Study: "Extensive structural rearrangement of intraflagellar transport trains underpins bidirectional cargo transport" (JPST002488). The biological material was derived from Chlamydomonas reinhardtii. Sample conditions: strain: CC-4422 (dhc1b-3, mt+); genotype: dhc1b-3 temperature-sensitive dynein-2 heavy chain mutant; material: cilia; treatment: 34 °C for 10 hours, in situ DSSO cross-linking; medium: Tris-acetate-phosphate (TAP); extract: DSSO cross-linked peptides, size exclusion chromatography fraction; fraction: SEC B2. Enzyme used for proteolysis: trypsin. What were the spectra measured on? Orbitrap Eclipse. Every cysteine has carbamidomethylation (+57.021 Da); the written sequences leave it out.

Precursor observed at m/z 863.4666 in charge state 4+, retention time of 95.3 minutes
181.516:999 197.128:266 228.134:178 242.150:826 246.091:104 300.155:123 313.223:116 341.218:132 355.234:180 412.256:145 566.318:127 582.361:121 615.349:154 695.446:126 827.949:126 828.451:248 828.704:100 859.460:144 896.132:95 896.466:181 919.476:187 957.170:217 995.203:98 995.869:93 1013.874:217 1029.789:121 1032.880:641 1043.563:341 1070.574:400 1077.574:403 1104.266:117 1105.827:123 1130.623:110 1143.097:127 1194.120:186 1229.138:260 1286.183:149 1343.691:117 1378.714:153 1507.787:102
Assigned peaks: 197.128 [internal VP] | 228.134 [internal LGG] | 242.150 [b3] | 246.091 [internal MN] | 300.155 [internal LAD] | 341.218 [internal AVLG] | 355.234 [b4] | 412.256 [b5] | 582.361 [b7] | 615.349 [y11++] | 695.446 [b8] | 827.949 [y30++++] | 919.476 [y24+++] | 957.170 [y25+++] | 1013.874 [y27+++] | 1032.880 [y28+++] | 1070.574 [y29+++] | 1077.574 [y18++] | 1130.623 [y10] | 1143.097 [y19++] | 1229.138 [y21++] | 1378.714 [y24++] | 1507.787 [y13]
Matches:
  AAVLGGLLADIATMPLHWIYDVPKMNELLASK [0.90]
Explained intensity: 61% | Cleavages seen: 12 of 31 | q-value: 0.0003 | Measured neutral mass: 3449.837 Da